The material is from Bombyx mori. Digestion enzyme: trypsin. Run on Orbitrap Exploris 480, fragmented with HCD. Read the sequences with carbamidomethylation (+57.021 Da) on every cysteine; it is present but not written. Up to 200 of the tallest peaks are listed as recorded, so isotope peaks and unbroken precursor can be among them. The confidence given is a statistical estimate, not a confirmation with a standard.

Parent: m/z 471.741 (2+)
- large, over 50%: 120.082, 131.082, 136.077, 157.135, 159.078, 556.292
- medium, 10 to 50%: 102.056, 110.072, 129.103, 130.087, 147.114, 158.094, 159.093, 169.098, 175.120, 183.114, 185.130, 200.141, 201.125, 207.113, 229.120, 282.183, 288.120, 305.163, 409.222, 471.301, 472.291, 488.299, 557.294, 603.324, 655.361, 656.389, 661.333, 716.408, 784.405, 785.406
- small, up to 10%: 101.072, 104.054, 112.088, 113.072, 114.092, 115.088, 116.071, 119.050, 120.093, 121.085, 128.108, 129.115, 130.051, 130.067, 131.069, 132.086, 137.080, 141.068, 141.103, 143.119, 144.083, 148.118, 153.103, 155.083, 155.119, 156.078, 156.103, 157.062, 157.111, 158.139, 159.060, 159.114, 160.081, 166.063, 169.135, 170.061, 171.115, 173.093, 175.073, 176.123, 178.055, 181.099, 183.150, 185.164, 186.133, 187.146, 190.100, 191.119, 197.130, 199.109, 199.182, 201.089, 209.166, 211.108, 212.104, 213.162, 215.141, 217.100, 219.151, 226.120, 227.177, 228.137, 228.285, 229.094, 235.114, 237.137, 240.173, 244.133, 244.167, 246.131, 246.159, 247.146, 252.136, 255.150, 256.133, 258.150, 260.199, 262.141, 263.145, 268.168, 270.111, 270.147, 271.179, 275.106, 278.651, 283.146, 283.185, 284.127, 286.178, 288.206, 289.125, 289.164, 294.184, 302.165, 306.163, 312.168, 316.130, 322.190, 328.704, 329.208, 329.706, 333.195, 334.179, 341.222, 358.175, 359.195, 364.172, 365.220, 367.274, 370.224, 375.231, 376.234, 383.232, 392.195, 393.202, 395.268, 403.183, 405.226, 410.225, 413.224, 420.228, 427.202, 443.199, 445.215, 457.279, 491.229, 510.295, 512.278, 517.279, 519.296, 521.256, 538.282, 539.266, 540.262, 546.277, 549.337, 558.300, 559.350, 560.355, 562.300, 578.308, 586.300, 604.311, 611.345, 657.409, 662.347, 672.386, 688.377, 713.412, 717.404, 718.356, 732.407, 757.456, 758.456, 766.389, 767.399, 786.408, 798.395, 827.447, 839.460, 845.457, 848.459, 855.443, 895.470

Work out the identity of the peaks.
y1 = 175.120 | y2 = 322.190 | y3 = 409.222 | y4 = 556.292 | y4^2 = 278.651 | y5 = 655.361 | y6 = 784.405 | y7 = 855.443 | b2 = 159.078 | b3 = 288.120 | y1-H2O = 157.111 | y1-NH3 = 158.094 | y2-NH3 = 305.163 | y3-NH3 = 392.195 | y4-H2O = 538.282 | y4-NH3 = 539.266 | y6-H2O = 766.389 | b2-H2O = 141.068 | b3-H2O = 270.111 | a2 = 131.082 | internal VFS = 334.179 | Imm-E = 102.056 | Imm-R-NH3 = 112.088 | Imm-F = 120.082 | Imm-R = 129.115 | Imm-F iso1 = 121.085 | a2 iso1 = 132.086 | b2 iso1 = 160.081 | y1 iso1 = 176.123 | b3 iso1 = 289.125 | y3 iso1 = 410.225 | y4 iso1 = 557.294 | y4 iso2 = 558.300 | y6-H2O iso1 = 767.399 | y6 iso1 = 785.406 | y6 iso2 = 786.408

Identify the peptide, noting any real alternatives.
1. SAEVFSFR, 0.99
Apparently also in the isolation window: ALTPALLDK, charge 2, m/z 471.29; its peaks: y1 = 147.114 | b2 = 185.130 | y2 = 262.141 | b3 = 286.178 | b4 = 383.232 | y5 = 559.350 | y7 = 757.456